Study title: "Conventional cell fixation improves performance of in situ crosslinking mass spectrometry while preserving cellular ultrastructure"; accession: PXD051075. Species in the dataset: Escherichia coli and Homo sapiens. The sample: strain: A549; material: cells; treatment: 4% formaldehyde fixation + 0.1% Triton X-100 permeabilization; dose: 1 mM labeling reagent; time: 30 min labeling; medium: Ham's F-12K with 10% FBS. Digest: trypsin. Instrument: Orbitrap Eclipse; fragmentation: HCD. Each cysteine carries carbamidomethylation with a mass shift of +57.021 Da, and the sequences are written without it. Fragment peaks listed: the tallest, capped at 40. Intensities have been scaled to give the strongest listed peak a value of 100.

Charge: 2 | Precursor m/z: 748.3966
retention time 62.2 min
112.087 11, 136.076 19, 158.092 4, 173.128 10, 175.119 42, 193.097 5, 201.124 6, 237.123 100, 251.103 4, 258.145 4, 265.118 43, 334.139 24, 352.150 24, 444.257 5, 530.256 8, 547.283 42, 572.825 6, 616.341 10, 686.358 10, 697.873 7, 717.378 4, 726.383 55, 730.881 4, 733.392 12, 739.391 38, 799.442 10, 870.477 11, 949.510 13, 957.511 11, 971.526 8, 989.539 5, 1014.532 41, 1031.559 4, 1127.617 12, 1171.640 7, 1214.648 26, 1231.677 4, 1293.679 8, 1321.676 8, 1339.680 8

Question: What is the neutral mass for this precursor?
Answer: Taking the proton mass 1.00728 off the m/z and then multiplying by 2 gives 1494.779 Da.

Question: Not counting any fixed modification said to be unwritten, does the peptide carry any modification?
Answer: The answer is no.

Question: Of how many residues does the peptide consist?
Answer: It contains 14 residues.

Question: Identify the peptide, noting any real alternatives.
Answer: TYSLGSALRPSTSR
Confidence: 0.99

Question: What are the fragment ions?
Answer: {"immonium R-NH3": 112.087, "immonium Y": 136.076, "y1-NH3": 158.092, "int(SL-CO)": 173.128, "y1": 175.119, "int(SL)": 201.124, "a2": 237.123, "int(YS)": 251.103, "int(SLG)": 258.145, "b2": 265.118, "b3-H2O": 334.139, "b3": 352.150, "y8++": 444.257, "y5-NH3": 530.256, "y5": 547.283, "y11++": 572.825, "y12++": 616.341, "y6-NH3": 686.358, "y13++": 697.873, "precursor-H2O++": 739.391, "y7-NH3": 799.442, "y8-NH3": 870.477, "b9": 949.510, "y9-NH3": 957.511, "y10-NH3": 1014.532, "y10": 1031.559, "y11-NH3": 1127.617, "y12-NH3": 1214.648, "y12": 1231.677, "a13": 1293.679, "b13": 1321.676}

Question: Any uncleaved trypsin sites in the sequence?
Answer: Missed cleavages: none.

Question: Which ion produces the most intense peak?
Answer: Assignment for m/z 237.123: a2, i.e. the first 2 residues (TY), charge 1+, minus CO.